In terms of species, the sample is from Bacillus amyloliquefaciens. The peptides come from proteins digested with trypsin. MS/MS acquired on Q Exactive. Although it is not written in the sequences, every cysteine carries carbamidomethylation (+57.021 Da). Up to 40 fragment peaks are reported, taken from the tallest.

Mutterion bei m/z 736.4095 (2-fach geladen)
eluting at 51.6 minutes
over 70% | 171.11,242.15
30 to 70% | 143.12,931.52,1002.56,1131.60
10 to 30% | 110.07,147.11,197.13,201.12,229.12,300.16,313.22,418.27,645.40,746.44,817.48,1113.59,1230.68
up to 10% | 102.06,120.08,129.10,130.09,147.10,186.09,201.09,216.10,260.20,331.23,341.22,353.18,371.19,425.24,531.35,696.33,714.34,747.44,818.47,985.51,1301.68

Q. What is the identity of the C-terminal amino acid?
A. That is lysine (K).

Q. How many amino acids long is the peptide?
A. 15 amino acid residues.

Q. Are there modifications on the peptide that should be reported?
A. No modifications to list.

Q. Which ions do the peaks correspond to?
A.
ion	m/z
y1	147.11
y2	260.20
y3	331.23
y4	418.27
y5	531.35
y6	645.40
y7	746.44
y8	817.48
y9	931.52
y10	1002.56
y11	1131.60
y12	1230.68
b2	171.11
b3	242.15
b4	341.22
y1-H2O	129.10
y1-NH3	130.09
y3-H2O	313.22
y11-H2O	1113.59
a2	143.12
int(AN)	186.09
int(EA)	201.09
int(IS)	201.12
int(TN)	216.10
int(VE)	229.12
int(AVE)	300.16
int(AVEA)	371.19
immonium E	102.06

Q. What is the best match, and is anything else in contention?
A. GLAVEANATNISALK
Reliability: 99%

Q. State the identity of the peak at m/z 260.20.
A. At m/z 260.20: y2, corresponding to the last 2 residues (LK), charge 1+.

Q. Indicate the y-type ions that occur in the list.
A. y1, y2, y3, y4, y5, y6, y7, y8, y9, y10, y11 and y12.

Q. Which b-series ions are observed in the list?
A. b2, b3 and b4.

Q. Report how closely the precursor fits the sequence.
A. Referenced to the computed m/z of 736.4094, the error is +0.2 ppm.